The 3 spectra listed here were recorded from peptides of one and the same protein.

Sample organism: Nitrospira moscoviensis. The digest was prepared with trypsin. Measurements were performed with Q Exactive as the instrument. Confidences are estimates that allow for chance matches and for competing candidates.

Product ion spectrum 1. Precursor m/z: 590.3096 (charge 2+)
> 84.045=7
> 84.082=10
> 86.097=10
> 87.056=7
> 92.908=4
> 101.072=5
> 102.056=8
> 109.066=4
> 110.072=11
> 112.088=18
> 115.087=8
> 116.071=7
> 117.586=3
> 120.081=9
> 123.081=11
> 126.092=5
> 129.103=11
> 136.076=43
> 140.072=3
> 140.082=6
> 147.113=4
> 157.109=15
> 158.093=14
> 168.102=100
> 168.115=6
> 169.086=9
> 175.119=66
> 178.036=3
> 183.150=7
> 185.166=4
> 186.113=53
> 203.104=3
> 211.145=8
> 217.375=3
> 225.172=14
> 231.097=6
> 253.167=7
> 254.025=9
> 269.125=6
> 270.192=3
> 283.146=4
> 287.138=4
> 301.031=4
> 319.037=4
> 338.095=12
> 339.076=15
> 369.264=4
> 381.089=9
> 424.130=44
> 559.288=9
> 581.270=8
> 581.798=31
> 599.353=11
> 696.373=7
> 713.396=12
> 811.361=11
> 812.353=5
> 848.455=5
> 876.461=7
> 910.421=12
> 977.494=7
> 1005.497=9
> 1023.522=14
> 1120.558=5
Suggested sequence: RLVTENYER - 0.99
Annotated peaks: y(1) (175.119) | imm(Y) (136.076) | precursor-NH3^2+ (581.798) | imm(R-NH3) (112.088) | y(1)-H2O (157.109) | y(8) (1023.522) | y(1)-NH3 (158.093) | y(7) (910.421) | b(6) (713.396) | b(5) (599.353) | y(6) (811.361) | imm(L/I) (86.097) | b(8) (1005.497) | imm(E) (102.056) | y(4) (581.270) | imm(E-H2O) (84.045) | b(7) (876.461) | imm(N) (87.056) | b(2)-NH3 (253.167) | b(6)-NH3 (696.373) | y(2)-NH3 (287.138) | b(3) (369.264) | b(2) (270.192)

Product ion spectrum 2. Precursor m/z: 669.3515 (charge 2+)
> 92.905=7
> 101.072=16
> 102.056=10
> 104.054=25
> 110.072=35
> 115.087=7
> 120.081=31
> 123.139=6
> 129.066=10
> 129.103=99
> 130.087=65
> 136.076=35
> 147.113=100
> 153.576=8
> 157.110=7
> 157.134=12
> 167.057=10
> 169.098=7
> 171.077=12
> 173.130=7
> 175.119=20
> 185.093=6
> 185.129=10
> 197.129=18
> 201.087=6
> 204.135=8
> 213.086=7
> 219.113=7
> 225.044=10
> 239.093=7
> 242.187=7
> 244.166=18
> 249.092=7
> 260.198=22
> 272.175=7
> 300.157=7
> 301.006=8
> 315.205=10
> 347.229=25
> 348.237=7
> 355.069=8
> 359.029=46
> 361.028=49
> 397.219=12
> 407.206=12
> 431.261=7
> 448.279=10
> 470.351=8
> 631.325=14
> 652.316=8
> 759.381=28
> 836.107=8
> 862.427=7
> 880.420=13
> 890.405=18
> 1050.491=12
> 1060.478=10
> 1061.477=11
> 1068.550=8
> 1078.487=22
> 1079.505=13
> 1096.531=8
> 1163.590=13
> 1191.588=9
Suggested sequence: RMLTEQMTSLK - 0.99
Annotated peaks: y(1) (147.113) | y(1)-H2O (129.103) | y(1)-NH3 (130.087) | b(6) (759.381) | y(3) (347.229) | imm(M) (104.054) | b(9) (1078.487) | y(2) (260.198) | imm(Q) (101.072) | b(5) (631.325) | y(10)-H2O (1163.590) | b(9)-NH3 (1061.477) | y(4) (448.279) | imm(E) (102.056) | b(9)-H2O (1060.478) | b(10) (1191.588) | y(2)-H2O (242.187)

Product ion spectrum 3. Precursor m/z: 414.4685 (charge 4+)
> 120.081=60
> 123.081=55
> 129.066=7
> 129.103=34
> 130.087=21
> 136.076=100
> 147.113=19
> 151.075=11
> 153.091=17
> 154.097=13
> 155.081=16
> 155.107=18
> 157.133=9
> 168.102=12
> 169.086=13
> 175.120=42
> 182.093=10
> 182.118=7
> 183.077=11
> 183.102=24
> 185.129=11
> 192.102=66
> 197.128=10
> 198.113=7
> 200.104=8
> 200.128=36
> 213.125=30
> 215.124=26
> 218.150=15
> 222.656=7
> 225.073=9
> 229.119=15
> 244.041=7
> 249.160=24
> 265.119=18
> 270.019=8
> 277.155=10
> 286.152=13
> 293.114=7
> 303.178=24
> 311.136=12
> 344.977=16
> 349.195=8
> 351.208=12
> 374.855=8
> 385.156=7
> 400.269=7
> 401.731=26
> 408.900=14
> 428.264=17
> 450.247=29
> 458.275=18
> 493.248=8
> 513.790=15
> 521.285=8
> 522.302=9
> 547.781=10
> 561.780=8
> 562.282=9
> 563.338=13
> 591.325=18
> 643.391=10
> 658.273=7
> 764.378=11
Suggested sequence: RVTAYHEAGHALMAK - 0.99
Annotated peaks: imm(Y) (136.076) | y(1)-H2O (129.103) | y(1)-NH3 (130.087) | y(1) (147.113) | b(5) (591.325) | b(4) (428.264) | y(2) (218.150) | b(10)^2+ iso1 (562.282) | b(9)^2+ (493.248) | b(10)^2+ (561.780) | y(3) (349.195) | b(10)^3+ (374.855) | a(4) (400.269)

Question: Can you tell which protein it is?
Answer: ATP-dependent zinc metalloprotease FtsH (ftsH, A0A0K2GB75).

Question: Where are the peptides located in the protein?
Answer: RVTAYHEAGHALMAK (411-425), RLVTENYER (551-559), RMLTEQMTSLK (562-572).

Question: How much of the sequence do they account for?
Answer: The protein has 603 residues and they cover 35 of them (6%).